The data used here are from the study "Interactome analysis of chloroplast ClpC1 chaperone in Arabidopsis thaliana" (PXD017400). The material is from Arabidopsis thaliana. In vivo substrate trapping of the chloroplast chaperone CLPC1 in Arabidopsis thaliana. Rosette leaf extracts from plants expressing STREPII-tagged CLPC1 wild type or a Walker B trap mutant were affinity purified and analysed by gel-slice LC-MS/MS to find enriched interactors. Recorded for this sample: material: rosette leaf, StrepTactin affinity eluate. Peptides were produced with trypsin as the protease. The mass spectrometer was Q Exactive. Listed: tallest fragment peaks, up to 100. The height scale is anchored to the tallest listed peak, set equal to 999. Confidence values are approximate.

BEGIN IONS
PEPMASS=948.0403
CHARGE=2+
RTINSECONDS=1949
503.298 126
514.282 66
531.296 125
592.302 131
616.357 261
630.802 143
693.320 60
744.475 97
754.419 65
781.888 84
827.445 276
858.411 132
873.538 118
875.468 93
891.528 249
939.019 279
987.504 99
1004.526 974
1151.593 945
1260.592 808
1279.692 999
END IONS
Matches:
1. IKFNIKFPTTLTSEQK 90%
Mods: none
Theoretical neutral mass: 1894.0564 Da
Cleavages seen: 5 of 15
Precursor neutral mass: 1894.066 Da
Residues whose order the peaks leave open: I1-K2, F3-N4, P8-K16
Ions assigned: 1279.692 is y11, 1004.526 is y9, 1151.593 is y10, 827.445 is y14^2, 503.298 is b4, 873.538 is b7-18, 987.504 is y9-17, 744.475 is b6